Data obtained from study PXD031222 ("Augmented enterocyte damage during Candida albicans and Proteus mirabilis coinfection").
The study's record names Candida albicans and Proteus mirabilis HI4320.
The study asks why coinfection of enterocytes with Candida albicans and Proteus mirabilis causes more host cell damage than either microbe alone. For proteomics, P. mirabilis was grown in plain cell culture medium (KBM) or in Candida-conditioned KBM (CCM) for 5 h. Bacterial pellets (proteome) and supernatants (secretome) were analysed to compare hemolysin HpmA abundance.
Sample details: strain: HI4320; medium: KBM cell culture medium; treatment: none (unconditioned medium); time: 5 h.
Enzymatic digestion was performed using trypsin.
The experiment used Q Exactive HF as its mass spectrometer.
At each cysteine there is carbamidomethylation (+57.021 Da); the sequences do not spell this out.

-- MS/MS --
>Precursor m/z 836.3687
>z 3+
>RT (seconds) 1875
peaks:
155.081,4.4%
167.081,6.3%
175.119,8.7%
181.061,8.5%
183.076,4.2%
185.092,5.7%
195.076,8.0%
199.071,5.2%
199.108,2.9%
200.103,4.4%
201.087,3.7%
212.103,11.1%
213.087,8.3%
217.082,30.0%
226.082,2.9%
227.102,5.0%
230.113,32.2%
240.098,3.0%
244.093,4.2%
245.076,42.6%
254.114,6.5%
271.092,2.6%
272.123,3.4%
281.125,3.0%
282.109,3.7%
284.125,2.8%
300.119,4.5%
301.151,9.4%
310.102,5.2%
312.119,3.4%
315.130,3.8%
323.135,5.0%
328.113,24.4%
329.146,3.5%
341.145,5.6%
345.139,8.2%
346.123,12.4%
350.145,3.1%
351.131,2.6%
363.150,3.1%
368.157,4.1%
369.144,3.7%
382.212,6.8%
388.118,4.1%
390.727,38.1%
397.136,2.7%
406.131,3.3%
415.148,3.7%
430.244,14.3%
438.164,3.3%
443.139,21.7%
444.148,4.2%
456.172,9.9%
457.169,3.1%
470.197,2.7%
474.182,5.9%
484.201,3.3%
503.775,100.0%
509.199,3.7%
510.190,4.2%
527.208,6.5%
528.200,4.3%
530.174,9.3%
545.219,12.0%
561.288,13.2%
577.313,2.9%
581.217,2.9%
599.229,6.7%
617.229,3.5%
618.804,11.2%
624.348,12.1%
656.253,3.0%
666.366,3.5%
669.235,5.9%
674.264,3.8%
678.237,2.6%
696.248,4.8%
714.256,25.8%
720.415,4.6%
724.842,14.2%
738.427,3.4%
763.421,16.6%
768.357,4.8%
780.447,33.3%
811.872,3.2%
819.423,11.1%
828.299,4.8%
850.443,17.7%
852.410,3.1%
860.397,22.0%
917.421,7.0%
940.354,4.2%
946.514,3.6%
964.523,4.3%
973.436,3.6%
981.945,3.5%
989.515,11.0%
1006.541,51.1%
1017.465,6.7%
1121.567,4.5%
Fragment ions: 175.119 -> y1+ +R | 430.244 -> y4+ +PTG | 780.447 -> y7+ +PPR | 390.727 -> y7++ | 1006.541 -> y9+ +PE | 503.775 -> y9++ | 1121.567 -> y10+ +D | 561.288 -> y10++ | 618.804 -> y11++ +D | 724.842 -> y13++ +PD | 768.357 -> y14++ +S | 811.872 -> y15++ +S | 860.397 -> y16++ +P | 917.421 -> y17++ +N | 981.945 -> y18++ +E | 1017.465 -> y19++ +A | 245.076 -> b2+ +DE | 346.123 -> b3+ +T | 474.182 -> b4+ +Q | 545.219 -> b5+ +A | 674.264 -> b6+ +E | 666.366 -> y6-NH3+ | 763.421 -> y7-NH3+ | 382.212 -> y7-NH3++ | 989.515 -> y9-NH3+ | 973.436 -> y18-NH3++ | 328.113 -> b3-H2O+ | 456.172 -> b4-H2O+ | 527.208 -> b5-H2O+ | 656.253 -> b6-H2O+ | 217.082 -> a2+ | 167.081 -> internal-PS-H2O | 183.076 -> internal-AE-H2O | 185.092 -> internal-PS | 199.108 -> internal-PT | 200.103 -> internal-QA | 201.087 -> internal-AE | 212.103 -> internal-NP | 213.087 -> internal-PD | 226.082 -> internal-EN-H2O | 227.102 -> internal-PE | 230.113 -> internal-TQ | 244.093 -> internal-EN | 254.114 -> internal-PSS-H2O | 272.123 -> internal-PSS | 282.109 -> internal-SPD-H2O | 300.119 -> internal-SPD | 301.151 -> internal-TQA | 315.130 -> internal-AEN | 323.135 -> internal-ENP-H2O | 329.146 -> internal-QAE | 341.145 -> internal-ENP | 415.148 -> internal-SPDD | 443.139 -> internal-PDDD | 484.201 -> internal-PSSPD | 599.229 -> internal-PSSPDD | 669.235 -> internal-PDDDPE
Best hit: DETQAENPSSPDDDPEPPRPTGR
Estimated confidence: 99%
PTMs: none
Chemical formula: C101H155N31O44
Theoretical neutral mass: 2506.0844 Da
Intensity explained: 76%
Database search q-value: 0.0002
Protein: Stringent starvation protein B (sspB, B4EXM2)
Position in protein: 140-162
Measured neutral mass: 2506.084 Da
Order not fixed by the main ion series: D1-E2, P11-D12, P15-E16, P17-R19, P20-G22